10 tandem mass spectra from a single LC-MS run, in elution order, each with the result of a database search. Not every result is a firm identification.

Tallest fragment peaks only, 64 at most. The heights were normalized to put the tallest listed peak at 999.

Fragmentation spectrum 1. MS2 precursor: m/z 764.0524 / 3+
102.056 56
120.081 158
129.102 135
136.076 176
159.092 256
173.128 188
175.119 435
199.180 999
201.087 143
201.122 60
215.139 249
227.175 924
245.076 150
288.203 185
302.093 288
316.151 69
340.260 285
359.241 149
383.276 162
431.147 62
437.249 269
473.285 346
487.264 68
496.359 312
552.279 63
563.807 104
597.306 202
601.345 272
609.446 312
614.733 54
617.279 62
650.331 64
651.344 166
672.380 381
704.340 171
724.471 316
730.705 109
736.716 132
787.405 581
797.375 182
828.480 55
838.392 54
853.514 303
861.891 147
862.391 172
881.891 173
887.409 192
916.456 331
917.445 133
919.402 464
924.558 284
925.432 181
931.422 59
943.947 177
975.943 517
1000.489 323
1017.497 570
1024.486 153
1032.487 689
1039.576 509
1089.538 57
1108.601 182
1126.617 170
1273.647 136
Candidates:
#1 IIILDEADSM(+15.99)TEDAQNALRR [probable]
Monoisotopic mass: 2289.1271 Da
Precursor error: +3.6 ppm
Fragment assignments: 175.12 y(1), 828.48 y(7), 704.34 y(12)(2+), 797.38 y(14)(2+), 861.89 y(15)(2+), 919.40 y(16)(2+), 975.94 y(17)(2+), 1032.49 y(18)(2+), 227.18 b(2), 340.26 b(3), 887.41 y(16)-CH4SO(2+), 943.95 y(17)-CH4SO(2+), 1000.49 y(18)-CH4SO(2+), 199.18 a(2), 102.06 immonium E, 862.39 y(15)(2+)+i

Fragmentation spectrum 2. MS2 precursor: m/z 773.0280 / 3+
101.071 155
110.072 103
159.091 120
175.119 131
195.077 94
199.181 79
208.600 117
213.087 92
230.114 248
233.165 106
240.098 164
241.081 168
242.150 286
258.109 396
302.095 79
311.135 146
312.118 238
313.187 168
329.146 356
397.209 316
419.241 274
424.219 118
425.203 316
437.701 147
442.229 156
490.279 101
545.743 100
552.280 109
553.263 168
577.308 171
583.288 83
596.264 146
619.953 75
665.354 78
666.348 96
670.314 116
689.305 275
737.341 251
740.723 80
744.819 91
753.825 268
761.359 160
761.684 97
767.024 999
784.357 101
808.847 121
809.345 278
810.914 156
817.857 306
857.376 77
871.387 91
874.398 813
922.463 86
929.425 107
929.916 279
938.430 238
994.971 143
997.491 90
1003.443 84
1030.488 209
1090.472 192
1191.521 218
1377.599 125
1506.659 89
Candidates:
#1 QEALQLQEWTSEHC(+57.02)SAPFR [secure]
Monoisotopic mass: 2316.0593 Da
Precursor error: +1.2 ppm
Fragment assignments: 175.12 y(1), 419.24 y(3), 490.28 y(4), 577.31 y(5), 737.34 y(6), 874.40 y(7), 437.70 y(7)(2+), 1003.44 y(8), 1090.47 y(9), 545.74 y(9)(2+), 1191.52 y(10), 596.26 y(10)(2+), 1377.60 y(11), 689.31 y(11)(2+), 1506.66 y(12), 753.83 y(12)(2+), 817.86 y(13)(2+), 938.43 y(15)(2+), 994.97 y(16)(2+), 1030.49 y(17)(2+), 258.11 b(2), 329.15 b(3), 442.23 b(4), 857.38 y(7)-NH3, 744.82 y(12)-H2O(2+), 808.85 y(13)-H2O(2+), 809.35 y(13)-NH3(2+), 929.43 y(15)-H2O(2+), 929.92 y(15)-NH3(2+), 240.10 b(2)-H2O, 241.08 b(2)-NH3, 311.14 b(3)-H2O, 312.12 b(3)-NH3, 424.22 b(4)-H2O, 425.20 b(4)-NH3, 552.28 b(5)-H2O, 553.26 b(5)-NH3, 665.35 b(6)-H2O, 666.35 b(6)-NH3, 922.46 b(8)-H2O, 101.07 a(1), 230.11 a(2), 767.02 precursor-H2O(3+), 242.15 int. LQ, 313.19 int. ALQ, 110.07 immonium H, 159.09 immonium W

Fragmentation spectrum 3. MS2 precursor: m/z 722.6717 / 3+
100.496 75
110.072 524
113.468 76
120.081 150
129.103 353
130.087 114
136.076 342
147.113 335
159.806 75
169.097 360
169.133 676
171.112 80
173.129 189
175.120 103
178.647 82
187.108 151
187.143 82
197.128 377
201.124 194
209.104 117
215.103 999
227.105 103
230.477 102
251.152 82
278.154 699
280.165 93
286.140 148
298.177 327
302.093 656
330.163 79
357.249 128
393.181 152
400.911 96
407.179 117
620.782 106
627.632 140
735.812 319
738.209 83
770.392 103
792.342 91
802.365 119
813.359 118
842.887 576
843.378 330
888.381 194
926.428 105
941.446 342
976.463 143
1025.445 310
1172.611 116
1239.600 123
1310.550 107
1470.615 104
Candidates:
#1 VDAPVTIC(+57.02)GDIHGQFYDMK [secure]
Monoisotopic mass: 2164.9922 Da
Precursor error: +0.5 ppm
Fragment assignments: 147.11 y(1), 278.15 y(2), 393.18 y(3), 1025.45 y(8), 1470.62 y(12), 735.81 y(12)(2+), 627.63 y(16)(3+), 976.46 y(17)(2+), 215.10 b(2), 286.14 b(3), 129.10 y(1)-H2O, 130.09 y(1)-NH3, 813.36 y(6)-H2O, 407.18 y(6)-H2O(2+), 187.11 a(2), 169.10 int. AP, 169.13 int. PV-CO, 173.13 int. VT-CO, 197.13 int. PV, 201.12 int. VT, 251.15 int. IH, 280.17 int. PVT-H2O, 298.18 int. PVT, 110.07 immonium H, 120.08 immonium F, 136.08 immonium Y

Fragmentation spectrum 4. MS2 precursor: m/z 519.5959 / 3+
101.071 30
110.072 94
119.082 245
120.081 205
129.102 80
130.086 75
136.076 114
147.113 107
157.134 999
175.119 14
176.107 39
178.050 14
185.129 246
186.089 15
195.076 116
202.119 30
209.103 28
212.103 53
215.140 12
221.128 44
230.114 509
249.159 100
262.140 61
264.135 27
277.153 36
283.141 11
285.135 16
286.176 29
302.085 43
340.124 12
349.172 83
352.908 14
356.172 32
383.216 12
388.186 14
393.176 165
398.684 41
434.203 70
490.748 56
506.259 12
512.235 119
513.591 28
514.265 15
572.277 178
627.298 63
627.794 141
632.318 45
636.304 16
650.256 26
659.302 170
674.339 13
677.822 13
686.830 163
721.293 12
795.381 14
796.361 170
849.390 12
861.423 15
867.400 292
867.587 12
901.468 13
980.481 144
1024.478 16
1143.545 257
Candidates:
#1 AITQYIAHFYSDK [secure]
Monoisotopic mass: 1555.7671 Da
Precursor error: -0.8 ppm
Protein match: Glutathione S-transferase F7 (GSTF7, Q9SRY5)
Fragment assignments: 147.11 y(1), 262.14 y(2), 349.17 y(3), 512.24 y(4), 659.30 y(5), 796.36 y(6), 398.68 y(6)(2+), 867.40 y(7), 434.20 y(7)(2+), 980.48 y(8), 490.75 y(8)(2+), 1143.55 y(9), 572.28 y(9)(2+), 636.30 y(10)(2+), 686.83 y(11)(2+), 185.13 b(2), 286.18 b(3), 129.10 y(1)-H2O, 130.09 y(1)-NH3, 849.39 y(7)-H2O, 627.30 y(10)-H2O(2+), 627.79 y(10)-NH3(2+), 677.82 y(11)-H2O(2+), 514.27 b(9)-H2O(2+), 157.13 a(2), 513.59 precursor-H2O(3+), 202.12 int. TQ-CO, 209.10 int. AH, 212.10 int. TQ-H2O, 215.14 int. IT, 230.11 int. TQ, 249.16 int. YI-CO, 277.15 int. YI, 285.14 int. HF, 356.17 int. AHF, 393.18 int. TQY, 506.26 int. ITQY, 101.07 immonium Q, 110.07 immonium H, 120.08 immonium F, 136.08 immonium Y

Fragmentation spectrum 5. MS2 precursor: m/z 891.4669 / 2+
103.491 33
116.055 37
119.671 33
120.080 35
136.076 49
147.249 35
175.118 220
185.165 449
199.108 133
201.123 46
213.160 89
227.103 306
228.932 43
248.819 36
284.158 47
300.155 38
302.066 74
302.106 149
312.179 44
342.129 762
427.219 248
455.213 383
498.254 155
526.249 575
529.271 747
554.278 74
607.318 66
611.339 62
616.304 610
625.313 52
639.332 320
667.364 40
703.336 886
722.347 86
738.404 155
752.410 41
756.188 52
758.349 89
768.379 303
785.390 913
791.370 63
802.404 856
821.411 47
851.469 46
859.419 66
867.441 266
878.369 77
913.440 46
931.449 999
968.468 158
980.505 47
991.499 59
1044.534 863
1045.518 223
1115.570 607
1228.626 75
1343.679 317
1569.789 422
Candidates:
#1 VIPEDLALEVSSPGAER [secure]
Monoisotopic mass: 1780.9207 Da
Precursor error: -0.8 ppm
Fragment assignments: 175.12 y(1), 529.27 y(5), 616.30 y(6), 703.34 y(7), 802.40 y(8), 931.45 y(9), 1044.53 y(10), 1115.57 y(11), 1343.68 y(13), 1569.79 y(15), 785.39 y(15)(2+), 213.16 b(2), 554.28 b(5), 667.36 b(6), 738.40 b(7), 913.44 y(9)-H2O, 185.17 a(2), 199.11 int. PE-CO, 227.10 int. PE, 300.16 int. DLA, 342.13 int. PED, 455.21 int. IPED, 526.25 int. PEDLA, 639.33 int. PEDLAL

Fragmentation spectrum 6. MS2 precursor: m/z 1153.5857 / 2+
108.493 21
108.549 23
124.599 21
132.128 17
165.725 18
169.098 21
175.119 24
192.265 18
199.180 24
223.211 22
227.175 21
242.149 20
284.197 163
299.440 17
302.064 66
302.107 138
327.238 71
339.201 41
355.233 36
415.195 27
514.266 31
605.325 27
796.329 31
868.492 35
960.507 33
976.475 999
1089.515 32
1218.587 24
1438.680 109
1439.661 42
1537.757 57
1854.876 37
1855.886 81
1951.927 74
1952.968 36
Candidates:
#1 LIGAPPGYVGYEEGGQLTETVR [probable]
Monoisotopic mass: 2305.1590 Da
Precursor error: -0.9 ppm
Fragment assignments: 175.12 y(1), 605.33 y(5), 960.51 y(9), 1218.59 y(11), 1438.68 y(13), 1537.76 y(14), 1854.88 y(17), 1951.93 y(18), 976.48 y(18)(2+), 227.18 b(2), 284.20 b(3), 355.23 b(4), 868.49 b(9), 199.18 a(2), 327.24 a(4), 169.10 int. AP, 242.15 int. QL, 339.20 int. IGAP, 415.20 int. PPGY, 514.27 int. PPGYV, 1855.89 y(17)+i

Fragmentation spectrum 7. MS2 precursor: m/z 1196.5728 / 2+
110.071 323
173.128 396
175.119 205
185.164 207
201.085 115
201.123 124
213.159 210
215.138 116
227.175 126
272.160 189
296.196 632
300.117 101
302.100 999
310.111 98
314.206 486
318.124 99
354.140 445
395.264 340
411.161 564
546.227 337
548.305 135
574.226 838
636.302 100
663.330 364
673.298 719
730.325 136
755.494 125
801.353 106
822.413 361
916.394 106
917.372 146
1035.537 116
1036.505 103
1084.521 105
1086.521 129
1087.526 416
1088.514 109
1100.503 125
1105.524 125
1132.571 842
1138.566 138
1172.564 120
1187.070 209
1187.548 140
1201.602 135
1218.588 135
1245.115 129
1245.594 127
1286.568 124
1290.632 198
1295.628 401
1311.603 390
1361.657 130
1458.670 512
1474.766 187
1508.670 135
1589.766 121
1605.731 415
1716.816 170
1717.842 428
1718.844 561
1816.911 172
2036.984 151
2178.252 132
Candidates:
#1 SLAESEGLFFM(+15.99)ETSALDSTNVK [probable]
Monoisotopic mass: 2391.1152 Da
Precursor error: +6.6 ppm
Fragment assignments: 548.31 y(5), 663.33 y(6), 1035.54 y(10), 1311.60 y(12), 1605.73 y(14), 1718.84 y(15), 201.12 b(2), 272.16 b(3), 1458.67 b(13), 173.13 a(2), 1187.55 precursor-H2O(2+)

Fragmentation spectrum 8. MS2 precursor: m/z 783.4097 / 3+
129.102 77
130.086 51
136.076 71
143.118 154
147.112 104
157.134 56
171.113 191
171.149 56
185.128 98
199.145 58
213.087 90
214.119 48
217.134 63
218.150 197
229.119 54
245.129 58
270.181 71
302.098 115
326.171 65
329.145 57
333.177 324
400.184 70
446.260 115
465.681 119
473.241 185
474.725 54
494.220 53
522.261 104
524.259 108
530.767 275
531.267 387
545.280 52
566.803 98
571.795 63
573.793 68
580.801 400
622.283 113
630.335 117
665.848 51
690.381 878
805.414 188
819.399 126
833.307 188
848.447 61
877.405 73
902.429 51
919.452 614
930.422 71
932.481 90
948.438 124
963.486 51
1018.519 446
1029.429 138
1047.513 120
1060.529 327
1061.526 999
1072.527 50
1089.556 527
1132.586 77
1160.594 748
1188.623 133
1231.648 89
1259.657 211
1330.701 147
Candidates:
#1 IATFRDDIEVVAVNDPFIDAK [secure]
Monoisotopic mass: 2347.2060 Da
Precursor error: +0.6 ppm
Fragment assignments: 147.11 y(1), 218.15 y(2), 333.18 y(3), 446.26 y(4), 690.38 y(6), 805.41 y(7), 919.45 y(8), 1018.52 y(9), 1089.56 y(10), 545.28 y(10)(2+), 1188.62 y(11), 185.13 b(2), 819.40 b(7), 932.48 b(8), 1061.53 b(9), 531.27 b(9)(2+), 1160.59 b(10), 580.80 b(10)(2+), 1259.66 b(11), 630.34 b(11)(2+), 1330.70 b(12), 665.85 b(12)(2+), 129.10 y(1)-H2O, 130.09 y(1)-NH3, 902.43 y(8)-NH3, 1072.53 y(10)-NH3, 522.26 b(9)-H2O(2+), 571.80 b(10)-H2O(2+), 157.13 a(2), 143.12 int. VA-CO, 171.11 int. VA, 171.15 int. VV-CO, 199.15 int. VV, 213.09 int. DP, 214.12 int. VN, 217.13 int. PF-CO, 229.12 int. DI, 245.13 int. PF, 270.18 int. VVA, 329.15 int. VND, 400.18 int. AVND, 473.24 int. DPFI

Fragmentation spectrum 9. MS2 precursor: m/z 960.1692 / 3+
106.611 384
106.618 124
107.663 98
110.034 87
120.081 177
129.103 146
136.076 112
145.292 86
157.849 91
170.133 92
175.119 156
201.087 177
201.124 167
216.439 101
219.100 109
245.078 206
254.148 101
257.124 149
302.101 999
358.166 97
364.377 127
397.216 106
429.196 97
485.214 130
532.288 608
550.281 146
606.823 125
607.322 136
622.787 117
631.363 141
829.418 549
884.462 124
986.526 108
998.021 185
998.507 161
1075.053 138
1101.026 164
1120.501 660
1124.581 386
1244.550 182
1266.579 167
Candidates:
#1 M(+15.99)SHISTGGGASLELLEGKPLPGVLALDEA [uncertain]
Fragment assignments: 219.10 y(2), 884.46 y(9), 485.21 b(4), 1244.55 b(13), 622.79 b(13)(2+), 998.02 b(20)(2+), 1075.05 b(22)(2+), 1124.58 b(23)(2+), 201.09 y(2)-H2O, 429.20 y(4)-H2O, 631.36 y(13)-H2O(2+), 254.15 int. PGV

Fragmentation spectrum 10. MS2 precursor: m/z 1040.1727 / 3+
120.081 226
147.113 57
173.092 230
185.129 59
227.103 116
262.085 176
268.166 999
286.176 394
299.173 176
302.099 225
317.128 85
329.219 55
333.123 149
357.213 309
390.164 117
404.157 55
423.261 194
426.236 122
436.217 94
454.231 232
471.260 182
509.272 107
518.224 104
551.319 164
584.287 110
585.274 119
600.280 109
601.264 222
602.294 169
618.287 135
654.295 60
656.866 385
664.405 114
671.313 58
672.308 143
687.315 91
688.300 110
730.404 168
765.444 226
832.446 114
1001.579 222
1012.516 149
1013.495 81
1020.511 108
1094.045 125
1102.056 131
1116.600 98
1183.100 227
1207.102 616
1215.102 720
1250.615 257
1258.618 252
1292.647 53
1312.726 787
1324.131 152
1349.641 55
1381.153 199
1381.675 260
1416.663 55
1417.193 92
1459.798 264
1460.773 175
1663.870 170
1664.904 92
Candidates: no peptide assigned

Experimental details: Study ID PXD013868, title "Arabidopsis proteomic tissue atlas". Sample species: Arabidopsis thaliana. Conditions of this sample: strain: Columbia-0; genotype: wild type. Protease for the digest: trypsin. Setup: Q Exactive HF, HCD.